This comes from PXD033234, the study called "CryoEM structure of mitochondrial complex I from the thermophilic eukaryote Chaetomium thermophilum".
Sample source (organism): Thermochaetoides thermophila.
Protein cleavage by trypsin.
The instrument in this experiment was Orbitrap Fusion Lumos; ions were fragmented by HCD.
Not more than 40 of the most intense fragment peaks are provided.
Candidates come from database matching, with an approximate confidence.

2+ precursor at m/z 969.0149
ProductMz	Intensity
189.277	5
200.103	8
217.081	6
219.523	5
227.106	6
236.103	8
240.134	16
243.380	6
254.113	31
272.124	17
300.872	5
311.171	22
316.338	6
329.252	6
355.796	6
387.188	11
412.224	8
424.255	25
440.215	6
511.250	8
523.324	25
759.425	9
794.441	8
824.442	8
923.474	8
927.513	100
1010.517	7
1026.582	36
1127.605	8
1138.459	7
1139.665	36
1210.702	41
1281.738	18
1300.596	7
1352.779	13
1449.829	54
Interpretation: SEPSSPAAAIVPAAALVEEK [0.90]
Modifications: none | Precursor mass error: -0.0 ppm | Matched intensity: 81% | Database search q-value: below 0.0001 | Species: Chaetomium thermophilum | Observed mass: 1936.015 Da | Order not shown by the fragments: S1-E2, P3-S5, P12-A13, A14-K20
Assigned peaks:
mz,ion
759.425,y7
927.513,y9
1026.582,y10
1139.665,y11
1210.702,y12
1281.738,y13
1352.779,y14
1449.829,y15
217.081,b2
1010.517,b11
387.188,y3-H2O
240.134,int PAA
254.113,int PSS-H2O
272.124,int PSS
311.171,int PAAA
424.255,int PAAAI
440.215,int PSSPA
511.250,int PSSPAA
523.324,int PAAAIV